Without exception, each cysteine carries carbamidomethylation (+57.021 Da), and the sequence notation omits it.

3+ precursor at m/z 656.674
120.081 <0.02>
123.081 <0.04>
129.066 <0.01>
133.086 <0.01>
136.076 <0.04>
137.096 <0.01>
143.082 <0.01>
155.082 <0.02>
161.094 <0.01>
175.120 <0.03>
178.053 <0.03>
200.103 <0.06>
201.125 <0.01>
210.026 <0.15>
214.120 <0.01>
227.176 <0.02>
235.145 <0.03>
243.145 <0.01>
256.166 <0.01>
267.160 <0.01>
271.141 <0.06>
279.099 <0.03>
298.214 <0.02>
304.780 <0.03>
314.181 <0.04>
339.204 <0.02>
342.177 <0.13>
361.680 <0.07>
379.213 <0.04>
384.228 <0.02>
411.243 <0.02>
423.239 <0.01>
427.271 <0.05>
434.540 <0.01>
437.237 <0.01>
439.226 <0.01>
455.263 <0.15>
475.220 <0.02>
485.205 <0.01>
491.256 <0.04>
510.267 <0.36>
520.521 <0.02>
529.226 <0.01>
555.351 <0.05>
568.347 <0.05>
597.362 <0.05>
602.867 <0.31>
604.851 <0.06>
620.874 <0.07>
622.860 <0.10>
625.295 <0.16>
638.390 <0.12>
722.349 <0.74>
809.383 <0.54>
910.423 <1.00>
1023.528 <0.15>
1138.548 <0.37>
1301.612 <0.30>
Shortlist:
  GAAAAIIVYDITSPDSFTR | 0.99
Intensity explained: 77%
Cleavages seen: 16 of 18
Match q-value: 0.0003
Source protein: Uncharacterized protein (CHLRE_12g517400v5, A8J6A0)
Position in protein: 83-101
Taxon: Chlamydomonas reinhardtii
Order not shown by the fragments: G1-A2, F17-T18
Marked peaks:
120.081 <0.02> imm(F)
123.081 <0.04> unassigned
129.066 <0.01> b2
133.086 <0.01> unassigned
136.076 <0.04> imm(Y)
137.096 <0.01> unassigned
143.082 <0.01> AA internal
155.082 <0.02> unassigned
161.094 <0.01> unassigned
175.120 <0.03> y1
178.053 <0.03> unassigned
200.103 <0.06> b3
201.125 <0.01> unassigned
210.026 <0.15> unassigned
214.120 <0.01> AAA internal
227.176 <0.02> II internal
235.145 <0.03> unassigned
243.145 <0.01> a4
256.166 <0.01> AAI internal
267.160 <0.01> unassigned
271.141 <0.06> b4
279.099 <0.03> YD internal
298.214 <0.02> AII internal
304.780 <0.03> unassigned
314.181 <0.04> a5
339.204 <0.02> unassigned
342.177 <0.13> b5
361.680 <0.07> y6²⁺
379.213 <0.04> unassigned
384.228 <0.02> unassigned
411.243 <0.02> unassigned
423.239 <0.01> y3
427.271 <0.05> a6
434.540 <0.01> unassigned
437.237 <0.01> unassigned
439.226 <0.01> unassigned
455.263 <0.15> b6
475.220 <0.02> unassigned
485.205 <0.01> unassigned
491.256 <0.04> unassigned
510.267 <0.36> y4
520.521 <0.02> unassigned
529.226 <0.01> unassigned
555.351 <0.05> unassigned
568.347 <0.05> b7
597.362 <0.05> unassigned
602.867 <0.31> unassigned
604.851 <0.06> unassigned
620.874 <0.07> unassigned
622.860 <0.10> unassigned
625.295 <0.16> y5
638.390 <0.12> unassigned
722.349 <0.74> y6
809.383 <0.54> y7
910.423 <1.00> y8
1023.528 <0.15> y9
1138.548 <0.37> y10
1301.612 <0.30> y11

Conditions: Organism: Chlamydomonas reinhardtii. Lipid droplets were isolated from nitrogen-starved Chlamydomonas reinhardtii wild type and two abhd1 insertional knockout mutants. Label-free proteomics compares the LD protein composition between the mutants and wild type, with three replicates each. Conditions of this sample: material: isolated lipid droplets; treatment: nitrogen starvation; genotype: abhd1-2 knockout. Enzymatic digestion was performed using trypsin. Acquisition was done on Q Exactive HF.